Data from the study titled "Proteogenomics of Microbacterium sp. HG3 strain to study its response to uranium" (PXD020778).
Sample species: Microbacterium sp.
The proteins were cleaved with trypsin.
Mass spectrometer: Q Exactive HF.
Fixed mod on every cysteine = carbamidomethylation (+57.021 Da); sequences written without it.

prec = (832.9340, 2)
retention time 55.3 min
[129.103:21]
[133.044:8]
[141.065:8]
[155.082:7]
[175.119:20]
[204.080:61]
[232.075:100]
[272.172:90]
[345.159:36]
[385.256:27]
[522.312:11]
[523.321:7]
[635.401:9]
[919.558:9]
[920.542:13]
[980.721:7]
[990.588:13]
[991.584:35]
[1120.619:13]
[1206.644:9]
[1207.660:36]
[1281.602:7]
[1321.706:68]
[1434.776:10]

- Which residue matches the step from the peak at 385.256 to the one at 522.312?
  It works out to 137.056, which fits histidine (H) (residue mass 137.059).

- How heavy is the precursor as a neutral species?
  1663.853 Da. Working: subtract the proton mass 1.00728 from the m/z, then multiply by 2.

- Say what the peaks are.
  - 133.044: a1
- 175.119: y1
- 204.080: a2
- 232.075: b2
- 272.172: y2
- 345.159: b3
- 385.256: y3
- 522.312: y4
- 635.401: y5
- 919.558: y8
- 990.588: y9

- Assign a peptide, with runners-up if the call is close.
  #1 CAINSEAGNILHIPR (confidence 99%)

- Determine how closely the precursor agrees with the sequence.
  That is an error of +4.2 ppm, since the calculated m/z is 832.9305.

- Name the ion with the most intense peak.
  m/z: 232.075 | Ion: b2 | Description: the first 2 residues (CA), charge 1+

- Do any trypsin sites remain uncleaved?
  The peptide contains none.

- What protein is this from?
  3-hydroxybenzoate 4-monooxygenase (F6W70_14600, A0AAD3ZYF2, Microbacterium maritypicum), residues 247 to 261 (not unique: other genes encoding it, 3).